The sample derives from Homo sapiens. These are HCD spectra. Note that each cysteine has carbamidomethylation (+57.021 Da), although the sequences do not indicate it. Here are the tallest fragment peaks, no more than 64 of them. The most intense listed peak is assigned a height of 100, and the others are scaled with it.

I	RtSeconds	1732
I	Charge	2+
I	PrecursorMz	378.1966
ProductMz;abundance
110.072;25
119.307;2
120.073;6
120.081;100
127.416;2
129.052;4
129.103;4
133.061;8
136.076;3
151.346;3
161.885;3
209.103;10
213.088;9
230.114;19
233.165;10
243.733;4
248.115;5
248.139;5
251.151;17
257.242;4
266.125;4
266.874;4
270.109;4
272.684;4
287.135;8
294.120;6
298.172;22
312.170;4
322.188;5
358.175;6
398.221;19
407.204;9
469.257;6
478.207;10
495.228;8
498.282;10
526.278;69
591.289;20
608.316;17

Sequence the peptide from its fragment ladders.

Precursor (2+) at m/z 378.1966: neutral mass 754.379 Da.

We read the y series from the C-terminus, starting from water plus a proton (19.018):
y1 133.061: +114.043 = N
y2 230.114: +97.053 = P
y3 287.135: +57.021 = G
y4 358.175: +71.040 = A
y5 495.228: +137.053 = H
y6 608.316: +113.088 = L/I
End of the y ladder to MH+: 147.07 = F

b-ion series, N-terminus onward, starting at 1.007 (a proton):
b? 398.221: +397.214 = an unread stretch
b? 469.257: +71.036 = A
b? 526.278: +57.021 = G
Step from the final b ion to the whole peptide (MH+ - H2O): 211.10 = a gap (could be N + P, in either order)

Assigned peptide FLHAGPN, theoretical mass 754.376 Da. Note that the steps do not separate L from I.

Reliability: 0.99
Fragment matches: 133.061 -> y1, 230.114 -> y2, 287.135 -> y3, 358.175 -> y4, 495.228 -> y5, 608.316 -> y6, 398.221 -> b3, 469.257 -> b4, 526.278 -> b5, 312.170 -> b6^2, 213.088 -> y2-NH3, 270.109 -> y3-NH3, 478.207 -> y5-NH3, 591.289 -> y6-NH3, 233.165 -> a2, 498.282 -> a5, 209.103 -> internal HA, 251.151 -> internal LH, 266.125 -> internal HAG, 322.188 -> internal LHA, 110.072 -> immonium H, 120.081 -> immonium F